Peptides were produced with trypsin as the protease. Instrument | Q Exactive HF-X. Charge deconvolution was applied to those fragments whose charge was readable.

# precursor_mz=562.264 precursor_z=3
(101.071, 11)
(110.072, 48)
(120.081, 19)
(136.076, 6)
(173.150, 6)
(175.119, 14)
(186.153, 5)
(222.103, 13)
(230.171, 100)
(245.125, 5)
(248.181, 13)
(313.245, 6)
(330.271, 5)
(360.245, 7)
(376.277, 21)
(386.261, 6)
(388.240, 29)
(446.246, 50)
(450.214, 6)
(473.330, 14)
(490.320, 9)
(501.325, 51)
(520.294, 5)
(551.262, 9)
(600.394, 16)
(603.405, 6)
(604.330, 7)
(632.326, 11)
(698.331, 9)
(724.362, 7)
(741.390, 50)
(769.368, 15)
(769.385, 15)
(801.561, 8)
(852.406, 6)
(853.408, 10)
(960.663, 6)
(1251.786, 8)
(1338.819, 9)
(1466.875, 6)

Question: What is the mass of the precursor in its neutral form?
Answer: 1683.770 Da = 3 × (m/z − 1.00728).

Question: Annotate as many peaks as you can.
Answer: 110.072 is imm(H) | 120.081 is imm(F) | 175.119 is y1 | 230.171 is intact tag | 245.125 is y2-NH3 | 446.246 is b2 | 450.214 is y4 | 551.262 is y5 | 604.330 is a3 | 632.326 is b3 | 698.331 is y6 | 741.390 is a4 | 769.368 is y7 | 769.385 is b4 | 852.406 is y8-CH4SO

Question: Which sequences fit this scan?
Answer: [TMT6plex]-TDWHM[Oxidation]AFTGMSR (99%)

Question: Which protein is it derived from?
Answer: Protein PRRC1 (PRRC1, Q96M27), residues 410 to 421.

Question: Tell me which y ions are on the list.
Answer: y1, y4, y5, y6 and y7.